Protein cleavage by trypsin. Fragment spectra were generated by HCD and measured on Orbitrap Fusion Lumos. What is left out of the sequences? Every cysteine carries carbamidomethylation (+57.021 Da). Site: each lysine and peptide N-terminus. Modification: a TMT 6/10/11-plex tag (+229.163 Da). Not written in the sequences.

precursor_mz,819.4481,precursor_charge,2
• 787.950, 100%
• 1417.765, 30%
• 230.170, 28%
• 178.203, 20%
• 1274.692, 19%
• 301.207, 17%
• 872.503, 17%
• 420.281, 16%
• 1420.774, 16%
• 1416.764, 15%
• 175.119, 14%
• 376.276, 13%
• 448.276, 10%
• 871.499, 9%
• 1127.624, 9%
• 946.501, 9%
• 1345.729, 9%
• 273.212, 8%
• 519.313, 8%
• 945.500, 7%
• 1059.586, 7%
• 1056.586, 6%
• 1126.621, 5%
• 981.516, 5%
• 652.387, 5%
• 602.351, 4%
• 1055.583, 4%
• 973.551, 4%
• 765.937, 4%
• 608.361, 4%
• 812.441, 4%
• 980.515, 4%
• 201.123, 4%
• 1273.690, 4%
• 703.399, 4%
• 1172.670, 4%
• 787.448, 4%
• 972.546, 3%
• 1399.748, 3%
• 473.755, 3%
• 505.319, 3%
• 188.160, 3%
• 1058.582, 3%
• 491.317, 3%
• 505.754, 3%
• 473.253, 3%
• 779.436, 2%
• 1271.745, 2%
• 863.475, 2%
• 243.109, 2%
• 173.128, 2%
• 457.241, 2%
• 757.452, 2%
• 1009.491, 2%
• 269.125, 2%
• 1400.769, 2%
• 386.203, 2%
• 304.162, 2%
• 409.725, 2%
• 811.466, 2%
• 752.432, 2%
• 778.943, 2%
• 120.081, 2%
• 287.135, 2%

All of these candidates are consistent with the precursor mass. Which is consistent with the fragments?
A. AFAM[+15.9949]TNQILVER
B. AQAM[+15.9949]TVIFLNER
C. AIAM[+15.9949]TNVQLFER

AFAM[+15.9949]TNQILVER (A).

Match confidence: 99%
Assignments:
- imm(F), 120.081
- y1, 175.119
- intact tag, 230.170
- a1, 273.212
- y2-NH3, 287.135
- b1, 301.207
- y2, 304.162
- y3-NH3, 386.203
- a2, 420.281
- b2, 448.276
- a3, 491.317
- b3, 519.313
- b4-CH4SO, 602.351
- b5-CH4SO, 703.399
- y6, 757.452
- prec-CH4SO++, 787.448
- y7, 871.499
- b7-CH4SO, 945.500
- y8, 972.546
- y8 isotope, 973.551
- b7, 1009.491
- y9-CH4SO, 1055.583
- b8-CH4SO, 1058.582
- y10-CH4SO, 1126.621
- y11-CH4SO, 1273.690